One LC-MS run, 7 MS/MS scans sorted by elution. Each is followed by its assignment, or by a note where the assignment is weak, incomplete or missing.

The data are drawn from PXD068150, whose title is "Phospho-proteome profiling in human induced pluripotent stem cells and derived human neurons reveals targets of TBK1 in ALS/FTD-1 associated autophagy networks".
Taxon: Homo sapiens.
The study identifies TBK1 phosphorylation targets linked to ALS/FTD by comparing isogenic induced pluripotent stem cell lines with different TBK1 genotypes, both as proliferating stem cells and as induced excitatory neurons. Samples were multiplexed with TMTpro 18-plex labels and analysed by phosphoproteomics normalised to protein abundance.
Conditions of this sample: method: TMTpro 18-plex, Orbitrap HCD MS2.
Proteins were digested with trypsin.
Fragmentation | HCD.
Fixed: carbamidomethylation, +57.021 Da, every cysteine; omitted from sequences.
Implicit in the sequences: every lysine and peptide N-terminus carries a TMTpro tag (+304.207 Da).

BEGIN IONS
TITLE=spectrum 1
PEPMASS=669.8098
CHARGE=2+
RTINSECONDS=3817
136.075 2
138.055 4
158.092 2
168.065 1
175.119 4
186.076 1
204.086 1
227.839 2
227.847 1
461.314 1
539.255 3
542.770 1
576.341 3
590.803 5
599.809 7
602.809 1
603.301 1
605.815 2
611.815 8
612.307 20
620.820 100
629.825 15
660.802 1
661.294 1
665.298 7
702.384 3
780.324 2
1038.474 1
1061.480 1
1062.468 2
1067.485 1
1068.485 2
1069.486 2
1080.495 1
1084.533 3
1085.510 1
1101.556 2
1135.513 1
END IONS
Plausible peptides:
#1 RDGS[Phospho]YGSGR [98%]
Identified fragments: 175.119 = y1 | 539.255 = y5 | 461.314 = b1 | 576.341 = b2 | 158.092 = y1-NH3 | 665.298 = y7-H3PO4 | 780.324 = y8-H3PO4 | 702.384 = b4-H3PO4 | 620.820 = parent-H3PO4++ | 660.802 = parent-H2O++ | 661.294 = parent-NH3++ | 136.075 = immonium Y

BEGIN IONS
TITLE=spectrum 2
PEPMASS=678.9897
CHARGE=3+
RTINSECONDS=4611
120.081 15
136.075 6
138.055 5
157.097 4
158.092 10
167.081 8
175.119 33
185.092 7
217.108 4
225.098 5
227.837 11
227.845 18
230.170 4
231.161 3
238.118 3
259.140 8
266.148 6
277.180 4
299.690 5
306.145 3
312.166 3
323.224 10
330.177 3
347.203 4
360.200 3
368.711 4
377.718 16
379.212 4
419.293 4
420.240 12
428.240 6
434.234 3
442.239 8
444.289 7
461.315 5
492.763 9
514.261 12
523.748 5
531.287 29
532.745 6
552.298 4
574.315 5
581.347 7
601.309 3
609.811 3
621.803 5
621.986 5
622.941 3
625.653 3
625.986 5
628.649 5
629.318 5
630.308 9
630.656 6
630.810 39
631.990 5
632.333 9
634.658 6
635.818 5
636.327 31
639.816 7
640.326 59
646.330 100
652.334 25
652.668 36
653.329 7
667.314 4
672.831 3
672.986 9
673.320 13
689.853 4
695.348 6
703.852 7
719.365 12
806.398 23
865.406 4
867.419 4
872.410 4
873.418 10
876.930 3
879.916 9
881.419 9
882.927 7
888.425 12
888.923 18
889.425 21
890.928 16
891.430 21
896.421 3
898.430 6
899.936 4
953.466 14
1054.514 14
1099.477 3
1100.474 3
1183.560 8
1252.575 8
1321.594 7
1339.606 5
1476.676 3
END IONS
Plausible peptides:
#1 RHSS[Phospho]ETFSSTPSATR [95%]
Identified fragments: 175.119 = y1 | 347.203 = y3 | 434.234 = y4 | 531.287 = y5 | 266.148 = y5++ | 632.333 = y6 | 719.365 = y7 | 806.398 = y8 | 953.466 = y9 | 1054.514 = y10 | 1183.560 = y11 | 461.315 = b1 | 231.161 = b1++ | 299.690 = b2++ | 158.092 = y1-NH3 | 259.140 = y2-NH3 | 330.177 = y3-NH3 | 514.261 = y5-NH3 | 1252.575 = y12-H3PO4 | 1339.606 = y13-H3PO4 | 1476.676 = y14-H3PO4 | 581.347 = b2-NH3 | 377.718 = b4-H3PO4++ | 442.239 = b5-H3PO4++ | 492.763 = b6-H3PO4++ | 532.745 = b6-H2O++ | 609.811 = b8-H3PO4++ | 653.329 = b9-H3PO4++ | 703.852 = b10-H3PO4++ | 646.330 = parent-H3PO4+++ | 672.986 = parent-H2O+++ | 673.320 = parent-NH3+++ | 157.097 = internal PS-CO | 167.081 = internal PS-H2O | 185.092 = internal PS | 225.098 = internal HS | 120.081 = immonium F

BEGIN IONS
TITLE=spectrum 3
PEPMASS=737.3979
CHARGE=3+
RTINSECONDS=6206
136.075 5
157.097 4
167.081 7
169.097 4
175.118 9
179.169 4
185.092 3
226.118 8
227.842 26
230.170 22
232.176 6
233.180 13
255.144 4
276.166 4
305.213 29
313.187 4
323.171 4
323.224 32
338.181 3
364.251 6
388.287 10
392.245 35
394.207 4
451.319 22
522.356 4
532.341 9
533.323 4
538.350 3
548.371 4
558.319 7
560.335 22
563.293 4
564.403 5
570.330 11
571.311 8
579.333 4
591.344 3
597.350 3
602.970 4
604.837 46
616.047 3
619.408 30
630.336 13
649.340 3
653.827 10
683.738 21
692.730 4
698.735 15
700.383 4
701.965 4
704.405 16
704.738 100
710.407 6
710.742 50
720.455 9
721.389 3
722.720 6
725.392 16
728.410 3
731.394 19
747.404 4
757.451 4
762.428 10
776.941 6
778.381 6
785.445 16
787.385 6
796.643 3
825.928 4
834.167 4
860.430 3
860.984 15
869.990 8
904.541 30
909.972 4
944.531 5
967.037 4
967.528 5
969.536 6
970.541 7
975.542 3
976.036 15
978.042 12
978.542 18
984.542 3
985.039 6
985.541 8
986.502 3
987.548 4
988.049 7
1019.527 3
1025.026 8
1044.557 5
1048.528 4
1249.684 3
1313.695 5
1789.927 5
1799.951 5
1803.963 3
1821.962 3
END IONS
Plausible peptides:
#1 SPAPGAPTRS[Phospho]PSTPAK [99%]
Identified fragments: 451.319 = y1 | 522.356 = y2 | 619.408 = y3 | 720.455 = y4 | 904.541 = y6 | 825.928 = y13++ | 909.972 = y15++ | 392.245 = b1 | 560.335 = b3 | 785.445 = b6 | 570.330 = b9++ | 653.827 = b10++ | 728.410 = y12-H3PO4++ | 776.941 = y13-H3PO4++ | 860.984 = y15-H3PO4++ | 604.837 = b10-H3PO4++ | 747.404 = b13-H3PO4++ | 787.385 = b13-H2O++ | 364.251 = a1 | 532.341 = a3 | 757.451 = a6 | 704.738 = parent-H3PO4+++ | 731.394 = parent-H2O+++ | 157.097 = internal PS-CO | 167.081 = internal PS-H2O | 169.097 = internal PA | 185.092 = internal PS | 226.118 = internal APG | 323.171 = internal PAPG | 394.207 = internal PAPGA | 305.213 = cleaved tag

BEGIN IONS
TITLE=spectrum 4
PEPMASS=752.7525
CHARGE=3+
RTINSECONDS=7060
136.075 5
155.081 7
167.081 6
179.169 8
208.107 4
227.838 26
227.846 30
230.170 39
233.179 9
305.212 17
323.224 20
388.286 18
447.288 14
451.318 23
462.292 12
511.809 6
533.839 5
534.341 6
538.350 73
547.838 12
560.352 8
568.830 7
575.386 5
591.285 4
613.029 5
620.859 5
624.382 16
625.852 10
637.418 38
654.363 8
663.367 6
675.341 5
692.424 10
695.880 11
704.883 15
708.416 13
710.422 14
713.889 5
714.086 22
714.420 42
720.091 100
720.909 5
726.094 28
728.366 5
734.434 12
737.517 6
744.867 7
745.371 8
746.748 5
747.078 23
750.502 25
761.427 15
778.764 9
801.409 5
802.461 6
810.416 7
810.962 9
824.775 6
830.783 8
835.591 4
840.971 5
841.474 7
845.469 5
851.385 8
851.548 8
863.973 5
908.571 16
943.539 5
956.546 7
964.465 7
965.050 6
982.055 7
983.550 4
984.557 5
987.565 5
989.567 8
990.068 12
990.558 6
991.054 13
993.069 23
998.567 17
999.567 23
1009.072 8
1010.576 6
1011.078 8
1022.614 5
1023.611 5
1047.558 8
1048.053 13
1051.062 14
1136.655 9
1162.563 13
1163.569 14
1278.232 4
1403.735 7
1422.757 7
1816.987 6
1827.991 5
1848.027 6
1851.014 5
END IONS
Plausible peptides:
#1 KSS[Phospho]ENNGTLVSK [75%]
#2 KS[Phospho]SENNGTLVSK [20%]
Identified fragments for the first candidate: 451.318 = y1 | 538.350 = y2 | 637.418 = y3 | 750.502 = y4 | 851.548 = y5 | 908.571 = y6 | 1022.614 = y7 | 511.809 = y7++ | 1136.655 = y8 | 568.830 = y8++ | 737.517 = b1 | 810.416 = b9++ | 447.288 = b3-H3PO4++ | 625.852 = b6-H3PO4++ | 654.363 = b7-H3PO4++ | 704.883 = b8-H3PO4++ | 744.867 = b8-H2O++ | 761.427 = b9-H3PO4++ | 801.409 = b9-H2O++ | 810.962 = b10-H3PO4++ | 720.091 = parent-H3PO4+++ | 746.748 = parent-H2O+++ | 747.078 = parent-NH3+++ | 305.212 = cleaved tag | 745.371 = b8-H2O++ 13C | 1023.611 = y7 13C

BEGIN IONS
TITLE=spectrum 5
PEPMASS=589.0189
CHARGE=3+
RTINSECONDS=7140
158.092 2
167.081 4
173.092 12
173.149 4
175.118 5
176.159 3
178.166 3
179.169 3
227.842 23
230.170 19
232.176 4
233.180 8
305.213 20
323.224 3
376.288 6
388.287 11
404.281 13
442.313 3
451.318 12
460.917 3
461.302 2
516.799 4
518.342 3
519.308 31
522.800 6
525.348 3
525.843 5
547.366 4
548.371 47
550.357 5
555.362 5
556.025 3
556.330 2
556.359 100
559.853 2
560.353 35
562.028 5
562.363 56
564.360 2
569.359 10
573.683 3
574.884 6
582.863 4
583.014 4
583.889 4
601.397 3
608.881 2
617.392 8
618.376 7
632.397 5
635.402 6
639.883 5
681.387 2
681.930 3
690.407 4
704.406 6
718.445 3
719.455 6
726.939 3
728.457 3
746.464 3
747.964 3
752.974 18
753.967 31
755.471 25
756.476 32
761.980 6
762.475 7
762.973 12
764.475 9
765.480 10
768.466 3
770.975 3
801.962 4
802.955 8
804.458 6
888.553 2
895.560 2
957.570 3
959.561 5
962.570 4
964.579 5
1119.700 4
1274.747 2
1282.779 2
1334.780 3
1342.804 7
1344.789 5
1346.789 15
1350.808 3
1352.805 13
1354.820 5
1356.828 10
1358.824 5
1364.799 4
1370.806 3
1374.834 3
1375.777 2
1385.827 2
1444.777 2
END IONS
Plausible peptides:
#1 VDVKS[Phospho]PK [99%]
Identified fragments: 451.318 = y1 | 548.371 = y2 | 681.387 = y6++ | 404.281 = b1 | 519.308 = b2 | 618.376 = b3 | 525.843 = b4++ | 617.392 = y3-H3PO4 | 525.348 = y4-H3PO4++ | 574.884 = y5-H3PO4++ | 632.397 = y6-H3PO4++ | 1119.700 = b5-H3PO4 | 560.353 = b5-H3PO4++ | 608.881 = b6-H3PO4++ | 376.288 = a1 | 556.359 = parent-H3PO4+++ | 583.014 = parent-H2O+++ | 305.213 = cleaved tag

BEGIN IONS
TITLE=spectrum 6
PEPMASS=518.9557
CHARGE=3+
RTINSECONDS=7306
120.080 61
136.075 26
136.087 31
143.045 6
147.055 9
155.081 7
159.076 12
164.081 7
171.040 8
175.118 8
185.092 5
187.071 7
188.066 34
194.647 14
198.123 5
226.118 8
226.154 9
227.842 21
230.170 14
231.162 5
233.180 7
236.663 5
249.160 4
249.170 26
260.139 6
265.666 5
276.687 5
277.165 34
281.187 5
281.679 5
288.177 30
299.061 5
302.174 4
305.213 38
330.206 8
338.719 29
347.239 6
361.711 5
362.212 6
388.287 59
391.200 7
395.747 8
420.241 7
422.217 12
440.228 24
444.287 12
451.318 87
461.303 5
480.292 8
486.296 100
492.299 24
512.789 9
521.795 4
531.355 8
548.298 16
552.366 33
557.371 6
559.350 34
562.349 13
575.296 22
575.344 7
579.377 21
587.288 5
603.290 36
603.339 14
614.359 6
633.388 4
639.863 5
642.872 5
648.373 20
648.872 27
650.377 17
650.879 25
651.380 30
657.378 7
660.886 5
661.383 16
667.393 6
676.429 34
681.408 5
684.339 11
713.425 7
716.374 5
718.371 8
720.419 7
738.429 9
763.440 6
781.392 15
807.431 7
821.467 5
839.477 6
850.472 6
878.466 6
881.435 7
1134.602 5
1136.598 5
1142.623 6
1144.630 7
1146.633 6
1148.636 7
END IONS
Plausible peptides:
#1 DQLLPPSPNNR [90%]
Identified fragments: 175.118 = y1 | 587.288 = y5 | 684.339 = y6 | 781.392 = y7 | 391.200 = y7++ | 420.241 = b1 | 548.298 = b2 | 661.383 = b3 | 633.388 = a3 | 305.213 = cleaved tag

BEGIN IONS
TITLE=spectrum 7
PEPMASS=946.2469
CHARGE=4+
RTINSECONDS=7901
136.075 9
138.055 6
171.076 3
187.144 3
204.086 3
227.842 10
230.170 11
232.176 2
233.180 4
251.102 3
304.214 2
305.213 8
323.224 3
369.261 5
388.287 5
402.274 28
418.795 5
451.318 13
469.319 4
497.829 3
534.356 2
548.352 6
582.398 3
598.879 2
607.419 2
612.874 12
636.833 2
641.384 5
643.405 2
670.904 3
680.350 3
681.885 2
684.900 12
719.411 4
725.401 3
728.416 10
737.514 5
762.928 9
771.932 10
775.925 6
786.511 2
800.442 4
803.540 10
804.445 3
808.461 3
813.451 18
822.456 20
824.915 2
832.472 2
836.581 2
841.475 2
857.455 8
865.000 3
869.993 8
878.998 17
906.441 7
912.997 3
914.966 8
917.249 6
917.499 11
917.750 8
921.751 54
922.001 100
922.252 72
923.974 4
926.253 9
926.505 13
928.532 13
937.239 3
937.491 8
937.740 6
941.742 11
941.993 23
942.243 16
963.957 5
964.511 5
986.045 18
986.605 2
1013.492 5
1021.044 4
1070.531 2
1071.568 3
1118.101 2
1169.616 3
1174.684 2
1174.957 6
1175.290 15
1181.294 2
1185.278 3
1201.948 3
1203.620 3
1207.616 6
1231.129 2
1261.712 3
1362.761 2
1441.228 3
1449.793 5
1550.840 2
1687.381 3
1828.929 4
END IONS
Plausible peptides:
#1 KVTGTEGSSSTLVDYTSTSSTGGS[Phospho]PVRK [80%]
#2 KVTGTEGSSSTLVDYTSTSS[Phospho]TGGSPVRK [10%]
#3 KVTGTEGSSSTLVDYTSTSST[Phospho]GGSPVRK [5%]
Identified fragments for the first candidate: 451.318 = y1 | 607.419 = y2 | 304.214 = y2++ | 803.540 = y4 | 402.274 = y4++ | 636.833 = y9++ | 680.350 = y10++ | 824.915 = y13++ | 906.441 = y14++ | 963.957 = y15++ | 1013.492 = y16++ | 737.514 = b1 | 369.261 = b1++ | 836.581 = b2 | 418.795 = b2++ | 469.319 = b3++ | 497.829 = b4++ | 548.352 = b5++ | 612.874 = b6++ | 641.384 = b7++ | 684.900 = b8++ | 728.416 = b9++ | 771.932 = b10++ | 822.456 = b11++ | 878.998 = b12++ | 928.532 = b13++ | 986.045 = b14++ | 1118.101 = b16++ | 786.511 = y4-NH3 | 986.605 = y7-H3PO4 | 1174.684 = y9-H3PO4 | 1261.712 = y10-H3PO4 | 1362.761 = y11-H3PO4 | 681.885 = y11-H3PO4++ | 1449.793 = y12-H3PO4 | 725.401 = y12-H3PO4++ | 1550.840 = y13-H3PO4 | 775.925 = y13-H3PO4++ | 857.455 = y14-H3PO4++ | 1828.929 = y15-H3PO4 | 914.966 = y15-H3PO4++ | 964.511 = y16-H3PO4++ | 1021.044 = y17-H3PO4++ | 1071.568 = y18-H3PO4++ | 719.411 = b9-H2O++ | 762.928 = b10-H2O++ | 813.451 = b11-H2O++ | 869.993 = b12-H2O++ | 1203.620 = b18-NH3++ | 1441.228 = b24-H3PO4++ | 921.751 = parent-H3PO4++++ | 941.742 = parent-H2O++++ | 941.993 = parent-NH3++++ | 136.075 = immonium Y | 305.213 = cleaved tag | 922.001 = parent-H3PO4++++ 13C | 922.252 = parent-H3PO4++++ 13C2 | 942.243 = parent-NH3++++ 13C